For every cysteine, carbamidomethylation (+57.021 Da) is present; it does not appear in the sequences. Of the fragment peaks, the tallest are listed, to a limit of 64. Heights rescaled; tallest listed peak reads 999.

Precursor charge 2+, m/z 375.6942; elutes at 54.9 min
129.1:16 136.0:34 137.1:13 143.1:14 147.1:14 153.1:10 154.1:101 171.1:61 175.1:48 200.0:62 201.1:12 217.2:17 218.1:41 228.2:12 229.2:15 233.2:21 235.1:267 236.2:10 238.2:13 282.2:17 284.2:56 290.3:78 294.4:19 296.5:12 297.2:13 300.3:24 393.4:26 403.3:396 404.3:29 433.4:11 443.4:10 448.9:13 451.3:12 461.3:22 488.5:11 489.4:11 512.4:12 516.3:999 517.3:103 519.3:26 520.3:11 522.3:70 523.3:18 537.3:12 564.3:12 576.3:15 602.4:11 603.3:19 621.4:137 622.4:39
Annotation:
b2: 235.1
b4: 403.3
b4 isotope: 404.3
y5: 516.3
Potential peptides:
#1 SFAPNSK (favoured)

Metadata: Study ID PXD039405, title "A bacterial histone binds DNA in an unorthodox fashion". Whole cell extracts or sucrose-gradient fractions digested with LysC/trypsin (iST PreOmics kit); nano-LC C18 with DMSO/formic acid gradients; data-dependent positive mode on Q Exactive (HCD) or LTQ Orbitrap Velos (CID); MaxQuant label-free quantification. Sample details: organism: Bdellovibrio bacteriovorus; material: cells; extract: sucrose gradient top fraction (soluble cytosolic proteins); method: LTQ Orbitrap Velos, CID, 120 min stepped gradient. Proteolysis was carried out with trypsin. Tandem mass spectra were obtained by CID. Low-resolution MS/MS; allow 0.5 m/z on fragment masses.